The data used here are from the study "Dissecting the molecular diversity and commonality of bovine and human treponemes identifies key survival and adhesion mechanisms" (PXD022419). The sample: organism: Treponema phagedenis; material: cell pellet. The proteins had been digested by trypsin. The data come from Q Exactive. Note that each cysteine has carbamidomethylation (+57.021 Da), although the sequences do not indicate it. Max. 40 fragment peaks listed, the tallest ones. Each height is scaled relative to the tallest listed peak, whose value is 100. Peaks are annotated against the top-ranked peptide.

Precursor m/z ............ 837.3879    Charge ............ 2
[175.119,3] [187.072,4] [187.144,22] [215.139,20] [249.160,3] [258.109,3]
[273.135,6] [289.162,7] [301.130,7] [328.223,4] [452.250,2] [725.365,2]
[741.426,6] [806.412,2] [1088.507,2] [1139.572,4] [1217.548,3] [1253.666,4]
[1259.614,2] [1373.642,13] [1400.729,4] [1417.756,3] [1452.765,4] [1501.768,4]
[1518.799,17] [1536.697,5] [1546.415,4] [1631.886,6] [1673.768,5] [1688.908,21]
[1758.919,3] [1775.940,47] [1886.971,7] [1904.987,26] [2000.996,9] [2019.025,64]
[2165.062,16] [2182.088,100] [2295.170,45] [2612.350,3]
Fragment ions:
y4 452.250
y6 +CL 725.365
y9 +SFE 1088.507
y10 +E 1217.548
y12 +GV 1373.642
y13 +Y 1536.697
b2 +HY 301.130
a2 273.135
precursor 1673.768
Matches:
#1 HYGVESFECLTGFK: 0.90
Mods: only the fixed ones
Formula: C76H108N18O23S
Monoisotopic mass: 1672.7555 Da
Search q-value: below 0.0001
Source protein: Phospho-sugar mutase (pgcA, A0A0B7H150)
Location: 373-386
Precursor neutral mass: 1672.761 Da
Residues whose order the peaks leave open: G3-V4, S6-E8, C9-L10, T11-K14
Further peaks fit a co-eluting peptide: TLIYNESGITFSATNRPILENR/3 at m/z 837.11, with y1 175.119, b2 215.139, y2 289.162, b3 328.223, y6 741.426, y12 1417.756, y13 1518.799, y14 1631.886, y15 1688.908, y16 1775.940, y17 1904.987, y18 2019.025, y19 2182.088, y20 2295.170